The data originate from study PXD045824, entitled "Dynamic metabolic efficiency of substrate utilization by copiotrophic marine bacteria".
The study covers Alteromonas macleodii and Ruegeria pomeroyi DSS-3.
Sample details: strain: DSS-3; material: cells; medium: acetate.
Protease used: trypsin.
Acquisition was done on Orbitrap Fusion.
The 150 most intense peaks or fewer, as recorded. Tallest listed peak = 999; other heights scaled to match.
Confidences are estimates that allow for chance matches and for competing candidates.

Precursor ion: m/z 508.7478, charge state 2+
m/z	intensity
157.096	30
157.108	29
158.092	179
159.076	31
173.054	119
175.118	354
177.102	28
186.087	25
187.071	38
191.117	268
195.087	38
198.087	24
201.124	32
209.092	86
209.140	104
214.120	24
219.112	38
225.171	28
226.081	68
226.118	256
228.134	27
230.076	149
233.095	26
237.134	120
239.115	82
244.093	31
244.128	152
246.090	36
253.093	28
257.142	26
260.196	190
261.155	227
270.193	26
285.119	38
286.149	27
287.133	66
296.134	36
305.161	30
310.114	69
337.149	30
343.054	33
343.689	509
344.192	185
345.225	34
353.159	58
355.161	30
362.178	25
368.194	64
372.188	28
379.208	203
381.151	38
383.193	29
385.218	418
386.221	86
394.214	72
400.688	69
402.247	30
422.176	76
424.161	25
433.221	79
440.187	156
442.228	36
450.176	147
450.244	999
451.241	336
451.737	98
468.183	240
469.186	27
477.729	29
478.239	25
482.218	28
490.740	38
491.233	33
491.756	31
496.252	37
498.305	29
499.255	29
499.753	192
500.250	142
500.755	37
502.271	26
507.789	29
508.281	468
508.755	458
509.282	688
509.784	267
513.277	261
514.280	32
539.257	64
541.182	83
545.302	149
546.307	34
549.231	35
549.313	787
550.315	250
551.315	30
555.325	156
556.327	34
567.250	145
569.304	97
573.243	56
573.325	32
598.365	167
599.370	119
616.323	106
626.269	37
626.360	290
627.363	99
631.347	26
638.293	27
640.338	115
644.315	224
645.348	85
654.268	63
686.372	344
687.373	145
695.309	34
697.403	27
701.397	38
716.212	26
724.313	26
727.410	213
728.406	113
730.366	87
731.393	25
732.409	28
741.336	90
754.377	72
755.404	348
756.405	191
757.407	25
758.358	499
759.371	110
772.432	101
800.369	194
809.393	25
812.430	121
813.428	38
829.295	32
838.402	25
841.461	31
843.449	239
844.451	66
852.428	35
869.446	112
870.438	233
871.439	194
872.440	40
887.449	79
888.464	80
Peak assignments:
* 175.118 = y1
* 379.208 = y3
* 450.244 = y4
* 549.313 = y5
* 686.372 = y6
* 343.689 = y6^2
* 394.214 = y7^2
* 173.054 = b2
* 230.076 = b3
* 468.183 = b5
* 567.250 = b6
* 638.293 = b7
* 695.309 = b8
* 157.108 = y1-H2O
* 158.092 = y1-NH3
* 305.161 = y2-NH3
* 362.178 = y3-NH3
* 433.221 = y4-NH3
* 442.228 = y9-H2O^2
* 450.176 = b5-H2O
* 440.187 = a5
* 539.257 = a6
* 228.134 = int VAG
* 296.134 = int GTH
* 353.159 = int GGTH
* 344.192 = y6^2 isotope
* 469.186 = b5 isotope
* 550.315 = y5 isotope
* 551.315 = y5 2nd isotope
* 687.373 = y6 isotope
Proposed peptides:
* DGGTHVAGFR (secure, 99%)
Modified residues: none; Precursor error: -2.5 ppm; Bonds covered: 8 of 9; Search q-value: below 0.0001; Taxon: Ruegeria pomeroyi; Measured neutral mass: 1015.481 Da; Residues whose order the peaks leave open: D1-G2
Further peaks fit a co-eluting peptide: RLDLGAENK (2+), giving y2 261.155, b2 270.193, b3 385.218, b4 498.305, b5 555.325, b6 626.360, b7 755.404, b8 869.446